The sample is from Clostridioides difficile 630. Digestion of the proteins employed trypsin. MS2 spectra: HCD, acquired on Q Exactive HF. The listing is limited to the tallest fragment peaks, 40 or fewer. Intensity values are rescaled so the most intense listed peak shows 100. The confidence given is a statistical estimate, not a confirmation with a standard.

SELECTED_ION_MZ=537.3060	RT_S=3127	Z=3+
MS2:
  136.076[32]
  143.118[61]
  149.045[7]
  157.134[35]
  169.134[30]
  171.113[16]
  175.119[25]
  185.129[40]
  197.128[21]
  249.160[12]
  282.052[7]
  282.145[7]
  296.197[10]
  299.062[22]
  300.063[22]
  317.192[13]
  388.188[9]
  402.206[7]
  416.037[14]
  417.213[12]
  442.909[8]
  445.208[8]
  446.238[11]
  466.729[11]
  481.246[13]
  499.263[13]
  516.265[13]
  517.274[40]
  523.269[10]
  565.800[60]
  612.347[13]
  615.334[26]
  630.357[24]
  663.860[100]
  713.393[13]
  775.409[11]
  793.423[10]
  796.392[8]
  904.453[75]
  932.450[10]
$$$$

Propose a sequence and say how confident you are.
ALVPVVVEQTGRGER (very high, 99%)

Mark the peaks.
y12++ 663.860
y10++ 565.800
b2 185.129
a2 157.134
internal VP-CO 169.134
y11++ 615.334
y1 175.119
internal VP 197.128
y9++ 516.265
y13++ 713.393
y8++ 466.729
internal VPV 296.197
y8 932.450
y12+++ 442.909
y7++ 402.206